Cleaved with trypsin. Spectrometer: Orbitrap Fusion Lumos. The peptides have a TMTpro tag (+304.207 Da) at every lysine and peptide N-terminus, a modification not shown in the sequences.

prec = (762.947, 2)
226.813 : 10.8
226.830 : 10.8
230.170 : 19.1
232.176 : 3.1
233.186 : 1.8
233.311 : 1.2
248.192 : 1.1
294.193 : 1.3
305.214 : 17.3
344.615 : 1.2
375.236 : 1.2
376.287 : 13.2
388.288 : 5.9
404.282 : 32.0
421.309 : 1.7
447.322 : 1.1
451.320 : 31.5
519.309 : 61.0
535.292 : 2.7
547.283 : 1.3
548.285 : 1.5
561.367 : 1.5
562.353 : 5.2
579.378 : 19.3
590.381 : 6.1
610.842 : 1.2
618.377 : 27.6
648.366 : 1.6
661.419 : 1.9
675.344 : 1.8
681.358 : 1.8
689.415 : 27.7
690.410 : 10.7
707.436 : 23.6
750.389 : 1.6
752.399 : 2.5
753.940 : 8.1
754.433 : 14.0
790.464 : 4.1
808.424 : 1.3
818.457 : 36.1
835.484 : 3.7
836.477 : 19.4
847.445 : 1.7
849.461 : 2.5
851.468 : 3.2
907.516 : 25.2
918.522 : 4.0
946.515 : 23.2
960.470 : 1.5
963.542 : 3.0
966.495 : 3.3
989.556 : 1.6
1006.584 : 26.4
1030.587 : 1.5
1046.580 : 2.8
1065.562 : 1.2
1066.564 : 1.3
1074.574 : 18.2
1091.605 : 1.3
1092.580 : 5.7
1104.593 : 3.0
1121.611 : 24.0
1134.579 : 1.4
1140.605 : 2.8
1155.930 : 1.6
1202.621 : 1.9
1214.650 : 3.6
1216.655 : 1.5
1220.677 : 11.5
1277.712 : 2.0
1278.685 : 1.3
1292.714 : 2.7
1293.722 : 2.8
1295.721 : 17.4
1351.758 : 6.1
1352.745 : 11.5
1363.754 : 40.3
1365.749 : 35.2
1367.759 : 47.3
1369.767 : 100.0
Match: VDVAEQQK 0.99
Molecular formula: C54[13C]14H115N13[15N]4O21
Monoisotopic mass: 1523.8805 Da
Bonds covered: 7 of 7
Fragment matches: 451.320 (y1), 579.378 (y2), 707.436 (y3), 836.477 (y4), 907.516 (y5), 1006.584 (y6), 1121.611 (y7), 404.282 (b1), 519.309 (b2), 618.377 (b3), 689.415 (b4), 818.457 (b5), 946.515 (b6), 1074.574 (b7), 561.367 (y2-H2O), 562.353 (y2-NH3), 690.410 (y3-NH3), 989.556 (y6-NH3), 1104.593 (y7-NH3), 376.287 (a1), 590.381 (a3), 661.419 (a4), 790.464 (a5), 918.522 (a6), 1046.580 (a7), 753.940 (precursor-H2O²⁺), 754.433 (precursor-NH3²⁺), 305.214 (tag ion)